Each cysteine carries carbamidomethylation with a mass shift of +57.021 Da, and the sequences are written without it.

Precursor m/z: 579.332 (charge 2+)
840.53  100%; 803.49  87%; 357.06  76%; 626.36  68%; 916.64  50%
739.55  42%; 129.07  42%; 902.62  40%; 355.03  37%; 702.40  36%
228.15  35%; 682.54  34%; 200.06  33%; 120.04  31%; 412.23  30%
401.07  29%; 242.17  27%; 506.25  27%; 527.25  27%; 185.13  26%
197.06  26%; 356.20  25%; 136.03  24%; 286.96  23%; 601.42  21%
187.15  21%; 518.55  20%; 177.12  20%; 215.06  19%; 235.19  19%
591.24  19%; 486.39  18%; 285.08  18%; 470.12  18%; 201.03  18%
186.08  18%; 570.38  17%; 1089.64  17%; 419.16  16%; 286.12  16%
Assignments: b2 = 129.07 | y1 = 185.13 | b3 = 242.17 | b4 = 355.03 | y3 = 357.06 | y4 = 470.12 | parent-H2O++ = 570.38 | y5 = 601.42 | y6 = 702.40 | y7 = 803.49 | y8 = 916.64
Peptide call: GAILTTMLATR[Label:13C(6)15N(4)], firm
Formula: C43[13C]6H90N10[15N]4O15S; Calculated mass: 1156.6513 Da; Explained intensity: 35%; Order not fixed by the main ion series: G1-A2, A9-T10

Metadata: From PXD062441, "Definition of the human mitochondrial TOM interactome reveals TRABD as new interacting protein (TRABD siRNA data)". The sample is from Homo sapiens. Conditions of this sample: strain: HEK293 Flp-In T-REx; material: whole cell lysate; medium: SILAC DMEM high glucose with 10% dialyzed FBS; time: 72 h after siRNA transfection; silac mix: TRABD siRNA versus non-targeting siRNA. Peptides were generated by digestion with trypsin. Fragmentation: HCD; instrument: Orbitrap Ascend. Fragment masses are of low resolution, good to about 0.5 m/z.